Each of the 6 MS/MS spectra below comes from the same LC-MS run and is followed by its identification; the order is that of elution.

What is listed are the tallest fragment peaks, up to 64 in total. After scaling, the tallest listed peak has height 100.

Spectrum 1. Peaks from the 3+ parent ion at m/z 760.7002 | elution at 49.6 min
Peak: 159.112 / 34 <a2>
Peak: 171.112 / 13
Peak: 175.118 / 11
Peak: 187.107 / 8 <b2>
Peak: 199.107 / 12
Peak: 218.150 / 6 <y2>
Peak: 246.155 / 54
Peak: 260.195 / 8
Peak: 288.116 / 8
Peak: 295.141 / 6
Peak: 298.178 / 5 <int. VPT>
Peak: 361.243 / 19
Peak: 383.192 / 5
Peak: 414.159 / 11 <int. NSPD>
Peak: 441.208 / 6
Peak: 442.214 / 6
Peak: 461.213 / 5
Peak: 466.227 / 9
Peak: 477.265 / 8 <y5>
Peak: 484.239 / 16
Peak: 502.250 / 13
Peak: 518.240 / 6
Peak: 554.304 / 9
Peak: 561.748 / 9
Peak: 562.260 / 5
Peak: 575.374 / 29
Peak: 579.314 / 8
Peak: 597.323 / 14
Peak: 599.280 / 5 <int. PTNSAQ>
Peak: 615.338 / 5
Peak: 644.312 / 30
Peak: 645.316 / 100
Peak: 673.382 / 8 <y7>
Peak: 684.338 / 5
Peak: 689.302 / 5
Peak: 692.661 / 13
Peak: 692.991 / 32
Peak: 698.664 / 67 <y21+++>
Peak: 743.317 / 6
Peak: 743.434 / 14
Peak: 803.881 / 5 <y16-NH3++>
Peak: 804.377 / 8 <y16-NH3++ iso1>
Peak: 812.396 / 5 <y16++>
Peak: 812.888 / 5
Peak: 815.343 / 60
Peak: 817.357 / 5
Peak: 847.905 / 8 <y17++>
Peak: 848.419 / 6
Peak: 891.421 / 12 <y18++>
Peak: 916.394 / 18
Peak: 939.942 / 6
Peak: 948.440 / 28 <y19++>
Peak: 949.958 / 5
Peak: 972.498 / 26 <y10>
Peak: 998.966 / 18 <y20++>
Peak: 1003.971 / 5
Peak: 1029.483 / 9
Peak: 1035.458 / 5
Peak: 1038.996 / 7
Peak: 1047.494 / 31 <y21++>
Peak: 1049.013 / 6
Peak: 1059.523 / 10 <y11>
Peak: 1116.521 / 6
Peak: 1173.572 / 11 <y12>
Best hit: SVPTNSAQQGHNSPDSPVTSAAK
Probability correct: 99%
Share of listed intensity explained: 33%; Precursor neutral mass: 2279.079 Da; Order not fixed by the main ion series: S1-V2, Q8-H11, P14-S16, P17-V18, T19-A21, A22-K23

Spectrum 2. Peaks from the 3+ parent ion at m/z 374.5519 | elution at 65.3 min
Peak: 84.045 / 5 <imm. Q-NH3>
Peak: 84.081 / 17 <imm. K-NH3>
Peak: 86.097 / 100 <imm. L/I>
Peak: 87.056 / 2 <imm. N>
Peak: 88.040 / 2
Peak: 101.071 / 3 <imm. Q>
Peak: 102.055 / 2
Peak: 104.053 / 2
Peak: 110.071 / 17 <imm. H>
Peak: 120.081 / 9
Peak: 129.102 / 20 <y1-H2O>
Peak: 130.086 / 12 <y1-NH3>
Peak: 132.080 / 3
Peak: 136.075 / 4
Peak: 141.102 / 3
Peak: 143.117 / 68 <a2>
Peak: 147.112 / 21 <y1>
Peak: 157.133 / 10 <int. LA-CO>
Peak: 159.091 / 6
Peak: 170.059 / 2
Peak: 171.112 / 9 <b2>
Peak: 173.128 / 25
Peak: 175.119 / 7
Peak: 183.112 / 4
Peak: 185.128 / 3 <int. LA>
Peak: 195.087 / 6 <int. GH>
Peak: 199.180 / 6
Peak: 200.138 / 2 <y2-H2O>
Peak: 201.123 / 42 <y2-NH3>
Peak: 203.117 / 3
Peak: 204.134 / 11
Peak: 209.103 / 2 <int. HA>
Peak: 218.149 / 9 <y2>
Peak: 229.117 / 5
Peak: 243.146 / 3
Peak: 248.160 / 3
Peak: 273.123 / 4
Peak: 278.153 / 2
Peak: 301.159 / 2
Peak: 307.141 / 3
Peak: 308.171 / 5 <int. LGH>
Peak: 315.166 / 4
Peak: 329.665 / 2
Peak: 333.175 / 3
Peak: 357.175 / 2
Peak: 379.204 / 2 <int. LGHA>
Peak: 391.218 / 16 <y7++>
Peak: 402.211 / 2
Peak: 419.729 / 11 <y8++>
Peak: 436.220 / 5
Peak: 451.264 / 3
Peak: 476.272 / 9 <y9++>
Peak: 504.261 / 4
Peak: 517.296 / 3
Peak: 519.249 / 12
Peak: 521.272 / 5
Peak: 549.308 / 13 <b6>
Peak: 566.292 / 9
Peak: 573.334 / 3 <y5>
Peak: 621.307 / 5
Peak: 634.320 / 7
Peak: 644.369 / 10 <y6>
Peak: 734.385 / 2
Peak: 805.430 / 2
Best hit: GILGHAQNLAK
Probability correct: 99%
Share of listed intensity explained: 70%; Precursor neutral mass: 1120.634 Da; Order not fixed by the main ion series: G1-I2, Q7-L9

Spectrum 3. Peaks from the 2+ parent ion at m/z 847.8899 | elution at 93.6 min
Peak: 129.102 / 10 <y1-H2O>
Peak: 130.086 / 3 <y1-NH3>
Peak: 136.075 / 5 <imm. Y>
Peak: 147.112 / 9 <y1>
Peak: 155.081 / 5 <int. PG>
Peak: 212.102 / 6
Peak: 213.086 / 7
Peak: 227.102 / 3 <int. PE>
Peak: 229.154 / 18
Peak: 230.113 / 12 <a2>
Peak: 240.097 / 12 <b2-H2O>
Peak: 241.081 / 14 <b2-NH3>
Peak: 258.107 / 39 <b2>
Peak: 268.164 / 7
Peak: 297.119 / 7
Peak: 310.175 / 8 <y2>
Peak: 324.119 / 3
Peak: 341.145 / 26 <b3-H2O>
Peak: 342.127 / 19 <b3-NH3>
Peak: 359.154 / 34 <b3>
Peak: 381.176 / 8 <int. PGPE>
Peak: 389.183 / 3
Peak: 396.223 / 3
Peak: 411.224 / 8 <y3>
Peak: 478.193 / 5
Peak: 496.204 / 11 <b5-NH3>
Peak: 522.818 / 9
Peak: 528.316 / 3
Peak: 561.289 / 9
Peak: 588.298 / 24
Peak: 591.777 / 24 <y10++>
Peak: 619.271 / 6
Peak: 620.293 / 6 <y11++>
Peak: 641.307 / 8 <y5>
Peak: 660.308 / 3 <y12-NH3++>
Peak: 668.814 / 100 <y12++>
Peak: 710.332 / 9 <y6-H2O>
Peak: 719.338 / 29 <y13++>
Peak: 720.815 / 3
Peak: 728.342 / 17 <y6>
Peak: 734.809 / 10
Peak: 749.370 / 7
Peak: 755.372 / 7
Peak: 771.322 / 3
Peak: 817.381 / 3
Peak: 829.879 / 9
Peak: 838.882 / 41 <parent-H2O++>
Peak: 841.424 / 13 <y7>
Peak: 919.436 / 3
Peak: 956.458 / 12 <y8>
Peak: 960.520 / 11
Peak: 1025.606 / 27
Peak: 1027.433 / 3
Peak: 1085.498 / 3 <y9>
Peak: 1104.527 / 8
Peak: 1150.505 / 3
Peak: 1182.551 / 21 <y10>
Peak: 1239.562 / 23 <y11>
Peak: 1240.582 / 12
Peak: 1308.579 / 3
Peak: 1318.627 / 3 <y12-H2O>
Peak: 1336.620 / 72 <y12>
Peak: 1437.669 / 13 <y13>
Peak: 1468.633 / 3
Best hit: QETPGPEDLSTETYK
Probability correct: 99%
Share of listed intensity explained: 73%; Precursor neutral mass: 1693.765 Da; Order not fixed by the main ion series: Q1-E2, T11-E12

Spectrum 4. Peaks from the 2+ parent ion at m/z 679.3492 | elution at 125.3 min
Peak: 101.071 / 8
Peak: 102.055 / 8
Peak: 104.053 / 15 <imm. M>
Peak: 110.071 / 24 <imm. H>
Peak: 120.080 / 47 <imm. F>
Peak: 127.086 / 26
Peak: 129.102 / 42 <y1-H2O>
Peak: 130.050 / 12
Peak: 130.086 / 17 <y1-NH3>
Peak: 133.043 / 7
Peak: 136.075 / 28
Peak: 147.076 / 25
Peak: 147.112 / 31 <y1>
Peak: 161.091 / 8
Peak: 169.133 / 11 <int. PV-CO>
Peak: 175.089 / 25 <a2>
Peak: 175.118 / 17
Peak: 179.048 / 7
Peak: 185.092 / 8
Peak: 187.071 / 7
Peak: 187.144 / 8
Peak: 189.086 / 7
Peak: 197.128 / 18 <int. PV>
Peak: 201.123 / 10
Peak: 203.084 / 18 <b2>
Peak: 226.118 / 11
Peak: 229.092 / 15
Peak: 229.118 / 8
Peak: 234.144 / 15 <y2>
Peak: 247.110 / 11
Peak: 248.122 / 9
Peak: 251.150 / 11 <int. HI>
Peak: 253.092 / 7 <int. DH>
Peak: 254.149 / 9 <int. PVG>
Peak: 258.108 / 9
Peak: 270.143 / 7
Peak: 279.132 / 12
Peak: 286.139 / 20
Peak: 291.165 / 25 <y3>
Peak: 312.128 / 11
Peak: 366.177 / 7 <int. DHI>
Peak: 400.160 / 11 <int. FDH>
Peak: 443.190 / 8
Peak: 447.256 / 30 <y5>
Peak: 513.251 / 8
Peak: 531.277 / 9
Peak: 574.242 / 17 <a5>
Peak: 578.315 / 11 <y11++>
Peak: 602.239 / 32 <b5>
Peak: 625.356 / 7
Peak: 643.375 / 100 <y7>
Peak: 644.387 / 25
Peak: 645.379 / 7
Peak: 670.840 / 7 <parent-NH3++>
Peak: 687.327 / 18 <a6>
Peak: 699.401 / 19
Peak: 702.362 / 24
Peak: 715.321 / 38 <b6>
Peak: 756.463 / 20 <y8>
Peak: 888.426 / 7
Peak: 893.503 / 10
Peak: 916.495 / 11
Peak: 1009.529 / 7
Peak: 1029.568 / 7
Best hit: AMFDHIPVGVGSK
Probability correct: 99%
Share of listed intensity explained: 57%; Precursor neutral mass: 1356.684 Da; Order not fixed by the main ion series: A1-M2, F3-H5, P7-V8, G9-V10

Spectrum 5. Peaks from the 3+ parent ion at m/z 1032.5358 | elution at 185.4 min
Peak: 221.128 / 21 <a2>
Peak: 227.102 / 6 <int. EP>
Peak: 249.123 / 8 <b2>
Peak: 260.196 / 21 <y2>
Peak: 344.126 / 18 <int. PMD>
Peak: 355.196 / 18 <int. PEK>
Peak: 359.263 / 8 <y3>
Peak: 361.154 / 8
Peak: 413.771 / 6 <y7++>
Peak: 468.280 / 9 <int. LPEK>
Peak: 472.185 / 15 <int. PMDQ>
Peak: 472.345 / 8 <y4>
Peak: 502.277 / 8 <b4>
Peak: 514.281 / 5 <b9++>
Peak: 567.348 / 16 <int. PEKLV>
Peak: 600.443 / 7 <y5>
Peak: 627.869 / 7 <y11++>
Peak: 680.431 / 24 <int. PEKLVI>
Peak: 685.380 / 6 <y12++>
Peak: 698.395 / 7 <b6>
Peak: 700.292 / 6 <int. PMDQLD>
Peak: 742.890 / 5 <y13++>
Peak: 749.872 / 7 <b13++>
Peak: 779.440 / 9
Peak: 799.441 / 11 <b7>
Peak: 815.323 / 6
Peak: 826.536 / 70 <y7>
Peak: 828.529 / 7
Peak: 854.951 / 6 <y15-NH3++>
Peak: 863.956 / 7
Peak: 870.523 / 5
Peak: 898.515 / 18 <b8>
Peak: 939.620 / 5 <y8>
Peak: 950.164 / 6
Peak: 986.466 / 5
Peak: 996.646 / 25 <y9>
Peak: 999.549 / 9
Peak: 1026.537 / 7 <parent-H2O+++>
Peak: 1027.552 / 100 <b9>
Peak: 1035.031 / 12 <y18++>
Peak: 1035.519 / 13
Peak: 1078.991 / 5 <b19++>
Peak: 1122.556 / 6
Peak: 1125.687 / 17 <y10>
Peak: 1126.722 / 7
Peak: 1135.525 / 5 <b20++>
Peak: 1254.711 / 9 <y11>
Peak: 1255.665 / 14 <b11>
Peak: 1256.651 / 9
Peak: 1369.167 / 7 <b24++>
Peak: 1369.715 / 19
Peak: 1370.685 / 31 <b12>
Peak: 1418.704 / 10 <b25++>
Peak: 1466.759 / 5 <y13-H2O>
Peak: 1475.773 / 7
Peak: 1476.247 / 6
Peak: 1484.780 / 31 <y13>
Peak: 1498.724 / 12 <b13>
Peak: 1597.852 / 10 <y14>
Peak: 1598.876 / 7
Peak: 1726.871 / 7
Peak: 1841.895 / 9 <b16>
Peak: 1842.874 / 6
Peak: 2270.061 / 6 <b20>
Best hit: TFPRPVTVEPMDQLDDEEGLPEKLVIK
Probability correct: 99%
Share of listed intensity explained: 82%; Precursor neutral mass: 3094.586 Da; Order not fixed by the main ion series: T1-F2, P3-R4, P5-V6, P10-M11, P21-E22, I26-K27

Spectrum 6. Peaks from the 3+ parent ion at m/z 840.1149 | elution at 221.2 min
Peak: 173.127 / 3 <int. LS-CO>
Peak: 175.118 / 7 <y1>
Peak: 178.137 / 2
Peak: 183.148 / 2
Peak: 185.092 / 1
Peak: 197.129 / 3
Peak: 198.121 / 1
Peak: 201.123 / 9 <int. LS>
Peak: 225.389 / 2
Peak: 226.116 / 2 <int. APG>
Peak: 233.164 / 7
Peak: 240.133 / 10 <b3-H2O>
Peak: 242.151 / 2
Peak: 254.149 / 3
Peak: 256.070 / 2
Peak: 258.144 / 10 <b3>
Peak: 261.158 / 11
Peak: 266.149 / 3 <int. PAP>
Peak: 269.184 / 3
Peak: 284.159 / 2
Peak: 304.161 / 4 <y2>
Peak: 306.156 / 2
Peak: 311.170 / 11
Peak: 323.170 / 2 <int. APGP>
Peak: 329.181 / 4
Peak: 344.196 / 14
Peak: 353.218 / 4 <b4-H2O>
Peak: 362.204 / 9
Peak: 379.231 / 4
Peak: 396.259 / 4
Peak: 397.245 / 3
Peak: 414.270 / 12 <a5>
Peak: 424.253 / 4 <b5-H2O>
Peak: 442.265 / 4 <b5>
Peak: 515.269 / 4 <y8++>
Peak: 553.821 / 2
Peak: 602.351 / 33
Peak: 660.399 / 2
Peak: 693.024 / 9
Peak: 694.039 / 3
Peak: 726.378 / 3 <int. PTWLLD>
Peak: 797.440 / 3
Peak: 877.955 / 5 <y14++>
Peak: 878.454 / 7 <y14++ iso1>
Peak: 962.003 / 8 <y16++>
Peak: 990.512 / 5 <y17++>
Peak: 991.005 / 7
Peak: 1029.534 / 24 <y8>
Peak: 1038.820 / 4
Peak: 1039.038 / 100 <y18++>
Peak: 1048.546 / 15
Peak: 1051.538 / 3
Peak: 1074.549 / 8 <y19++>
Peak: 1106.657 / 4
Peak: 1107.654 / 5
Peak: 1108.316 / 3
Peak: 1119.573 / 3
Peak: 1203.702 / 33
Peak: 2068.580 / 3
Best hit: GLSLAPGPAPTWLLDPTRLEEER
Probability correct: 90%
Share of listed intensity explained: 51%; Precursor neutral mass: 2517.323 Da; Order not fixed by the main ion series: G1-S3, P8-A9, P10-D15, P16-E21

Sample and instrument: Sample from Homo sapiens. Experimental condition: strain: K562; treatment: none (nuclear proteome); extract: nuclear extract, FASP digest; method: label-free, UPS2 spike-in. How were the ions fragmented? By HCD.